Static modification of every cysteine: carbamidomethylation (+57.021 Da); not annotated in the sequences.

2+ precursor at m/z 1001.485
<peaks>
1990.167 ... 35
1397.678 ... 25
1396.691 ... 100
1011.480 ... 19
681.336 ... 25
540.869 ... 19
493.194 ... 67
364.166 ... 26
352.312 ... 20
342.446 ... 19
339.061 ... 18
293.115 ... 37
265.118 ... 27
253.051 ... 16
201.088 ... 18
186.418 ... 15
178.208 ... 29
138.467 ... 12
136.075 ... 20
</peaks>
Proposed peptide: YEEAIGNTLTTQGFIGCK [fairly high]
Modifications: only the fixed ones | Elemental formula: C87H136N22O30S | Monoisotopic mass: 2000.9513 Da | Intensity explained: 62% | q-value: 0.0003 | Taxon: Trichoplusia ni | Neutral mass: 2000.955 Da | Stretches of unproven order: Y1-E2, E3-A4, G6-L9, T10-Q12, G13-I15, G16-K18
Identified fragments: y3 at 364.166, y6 at 681.336, y9 at 1011.480, y13 at 1396.691, b2 at 293.115, b4 at 493.194, a2 at 265.118, internal EA at 201.088, imm(Y) at 136.075

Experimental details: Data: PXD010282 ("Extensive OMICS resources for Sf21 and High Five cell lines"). The study's record names Spodoptera frugiperda and Trichoplusia ni. Recorded for this sample: strain: High Five; material: cells; extract: tryptic peptides, high pH reversed-phase prefractionated; method: MaxQuant Andromeda peak list, HCD FTMS. Digestion of the proteins employed trypsin. Fragments with a clear isotope pattern were recalculated as singly charged ions.